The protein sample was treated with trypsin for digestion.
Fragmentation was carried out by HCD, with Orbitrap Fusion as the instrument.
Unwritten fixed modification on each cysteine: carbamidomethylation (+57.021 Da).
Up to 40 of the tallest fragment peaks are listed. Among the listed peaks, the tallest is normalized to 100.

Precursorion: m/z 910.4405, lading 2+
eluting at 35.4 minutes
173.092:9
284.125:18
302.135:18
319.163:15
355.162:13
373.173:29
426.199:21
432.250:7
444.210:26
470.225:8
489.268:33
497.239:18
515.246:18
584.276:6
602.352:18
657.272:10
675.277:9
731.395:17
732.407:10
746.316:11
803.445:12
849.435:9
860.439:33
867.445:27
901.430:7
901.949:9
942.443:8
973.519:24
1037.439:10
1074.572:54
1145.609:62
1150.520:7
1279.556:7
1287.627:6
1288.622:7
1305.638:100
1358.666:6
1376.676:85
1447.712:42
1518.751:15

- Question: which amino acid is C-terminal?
  Lysine, K.

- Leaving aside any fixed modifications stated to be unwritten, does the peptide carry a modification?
  No modifications to list.

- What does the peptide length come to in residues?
  The peptide has 18 residues.

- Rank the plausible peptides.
  * ATEAAACATLEEIGLGDK (very high)

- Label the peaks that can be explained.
  1305.638,y(12)
1376.676,y(13)
1145.609,y(11)
1074.572,y(10)
1447.712,y(14)
489.268,y(5)
860.439,y(8)
373.173,b(4)
444.210,b(5)
973.519,y(9)
426.199,b(5)-H2O
497.239,b(6)-H2O
602.352,y(6)
284.125,b(3)-H2O
515.246,b(6)
302.135,b(3)
731.395,y(7)
319.163,y(3)
1518.751,y(15)
355.162,b(4)-H2O
746.316,b(8)
657.272,b(7)-H2O
675.277,b(7)
173.092,b(2)
942.443,b(10)-H2O
901.430,parent-H2O^2
1288.622,y(12)-NH3
432.250,y(4)
1358.666,y(13)-H2O
1287.627,y(12)-H2O

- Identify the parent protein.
  Transketolase (tkt3, A0A0D8FUT9), residues 664 to 681.

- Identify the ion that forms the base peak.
  The signal at m/z 1305.638 is annotated y(12): the last 12 residues (CATLEEIGLGDK), charge 1+.